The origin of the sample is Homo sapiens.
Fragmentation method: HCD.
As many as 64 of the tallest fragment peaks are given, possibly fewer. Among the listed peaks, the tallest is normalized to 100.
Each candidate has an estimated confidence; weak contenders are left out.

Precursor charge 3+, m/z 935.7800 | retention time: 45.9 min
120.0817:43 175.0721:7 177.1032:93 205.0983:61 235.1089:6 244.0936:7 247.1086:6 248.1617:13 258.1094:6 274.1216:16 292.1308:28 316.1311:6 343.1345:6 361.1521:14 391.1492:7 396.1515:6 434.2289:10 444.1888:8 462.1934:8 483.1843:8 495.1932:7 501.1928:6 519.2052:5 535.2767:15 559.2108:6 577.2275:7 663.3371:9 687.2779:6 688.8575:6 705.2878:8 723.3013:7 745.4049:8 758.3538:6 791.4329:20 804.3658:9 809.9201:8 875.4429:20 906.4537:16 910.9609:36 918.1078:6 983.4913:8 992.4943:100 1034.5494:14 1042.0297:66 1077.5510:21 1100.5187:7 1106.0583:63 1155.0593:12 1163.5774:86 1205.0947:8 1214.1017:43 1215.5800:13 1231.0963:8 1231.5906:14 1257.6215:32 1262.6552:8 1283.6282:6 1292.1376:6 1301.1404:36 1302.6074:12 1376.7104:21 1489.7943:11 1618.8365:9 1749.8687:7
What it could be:
* GFSSTDGAVYAMEINVEKDKQTGETK, probability 99%
Formula: C119H189N31O45S | Error: +0.3 ppm | Explained intensity: 88% | Precursor neutral mass: 2804.318 Da | Residues whose order the peaks leave open: G1-F2, T5-D6, G23-E24, T25-K26
Explained peaks: 992.49: y17++ | 177.10: a2 | 1163.58: y10 | 1042.03: y18++ | 1106.06: y20++ | 205.10: b2 | 120.08: immonium F | 1214.10: y22++ | 910.96: y16++ | 1301.14: y24++ | 1257.62: y23++ | 292.13: b3 | 1077.55: y19++ | 1376.71: y12 | 875.44: y15++ | 791.43: y7 | 906.45: y8 | 274.12: b3-H2O | 535.28: y5 | 361.15: b4-H2O | 1034.55: y9 | 248.16: y2 | 1155.06: y21-NH3++ | 1489.79: y13 | 434.23: y4 | 663.34: y6 | 1618.84: y14 | 804.37: b9-H2O | 745.40: y13++ | 983.49: y17-H2O++ | 1262.66: y11 | 462.19: b5-H2O | 1205.09: y22-H2O++ | 705.29: b8-H2O | 809.92: y14++ | 244.09: int(DGA) | 723.30: b8 | 391.15: int(SSTD) | 577.23: b6-H2O | 495.19: int(YAME) | 1749.87: y15 | 175.07: int(SS) | 688.86: y12++ | 235.11: int(FS) | 1292.14: y24-H2O++